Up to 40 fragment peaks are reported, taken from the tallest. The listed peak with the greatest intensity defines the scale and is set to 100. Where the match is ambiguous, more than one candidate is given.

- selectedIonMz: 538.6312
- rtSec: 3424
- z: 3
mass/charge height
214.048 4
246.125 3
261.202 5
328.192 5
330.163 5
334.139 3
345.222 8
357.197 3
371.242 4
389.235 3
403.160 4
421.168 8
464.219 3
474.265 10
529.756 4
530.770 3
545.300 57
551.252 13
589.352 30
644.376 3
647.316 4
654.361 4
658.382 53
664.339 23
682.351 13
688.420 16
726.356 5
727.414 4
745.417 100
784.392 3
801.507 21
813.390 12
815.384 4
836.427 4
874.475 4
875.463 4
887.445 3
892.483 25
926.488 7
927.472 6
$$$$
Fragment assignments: {"389.24": "y3 +ELK", "589.35": "y5 +TV", "688.42": "y6 +V", "801.51": "y7 +L", "682.35": "b7", "813.39": "b8 +M", "926.49": "b9 +L", "464.22": "b5-H2O", "551.25": "b6-H2O", "664.34": "b7-H2O", "330.16": "int TVE"}
Best hit: TVHSGSLMLVTVELK
How sure: 0.90
Other contenders: none in contention
PTMs: none; Calculated monoisotopic mass: 1612.8858 Da; Share of listed intensity explained: 29%; Bond coverage: 5 of 14; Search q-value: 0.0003; Protein's organism: Homo sapiens
Likely co-fragmented peptide: KEPELFQTVAEGLR [z=3] - y3 345.22, y4 474.27, y5 545.30, y7 745.42

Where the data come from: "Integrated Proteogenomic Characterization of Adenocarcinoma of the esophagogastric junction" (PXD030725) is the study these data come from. Sample species: Homo sapiens. The digestion used trypsin. Acquisition instrument: autoflex.